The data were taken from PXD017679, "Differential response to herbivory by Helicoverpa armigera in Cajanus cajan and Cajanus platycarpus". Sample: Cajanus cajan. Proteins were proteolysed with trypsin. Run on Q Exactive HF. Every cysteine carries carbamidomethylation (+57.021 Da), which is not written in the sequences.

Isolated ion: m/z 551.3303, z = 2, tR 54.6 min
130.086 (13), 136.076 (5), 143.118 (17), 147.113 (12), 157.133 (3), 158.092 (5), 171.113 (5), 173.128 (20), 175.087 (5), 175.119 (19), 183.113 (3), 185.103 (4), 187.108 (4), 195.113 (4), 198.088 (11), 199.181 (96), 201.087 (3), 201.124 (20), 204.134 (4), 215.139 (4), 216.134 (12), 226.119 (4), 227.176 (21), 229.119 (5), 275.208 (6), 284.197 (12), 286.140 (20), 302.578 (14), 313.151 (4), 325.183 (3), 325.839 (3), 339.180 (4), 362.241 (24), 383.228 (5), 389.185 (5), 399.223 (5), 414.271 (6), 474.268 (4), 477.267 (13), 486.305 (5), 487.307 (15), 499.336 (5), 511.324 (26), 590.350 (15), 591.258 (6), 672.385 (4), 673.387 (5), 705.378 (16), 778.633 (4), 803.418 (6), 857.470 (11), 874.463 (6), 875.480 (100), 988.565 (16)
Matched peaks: 147.11 y(1); 275.21 y(2); 362.24 y(3); 477.27 y(4); 590.35 y(5); 705.38 y(6); 875.48 y(8); 988.57 y(9); 227.18 b(2); 284.20 b(3); 130.09 y(1)-17; 857.47 y(8)-18; 199.18 a(2); 143.12 int(IG-28); 171.11 int(IG); 201.12 int(ID-28); 216.13 int(SK); 229.12 int(ID); 286.14 int(GID); 399.22 int(IGID)
Best candidate: IIGIDIDSKK (confident, 99%)
PTMs: none | Calculated monoisotopic mass: 1100.6441 Da | Mass error: +1.7 ppm | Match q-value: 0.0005 | Residues whose order the peaks leave open: none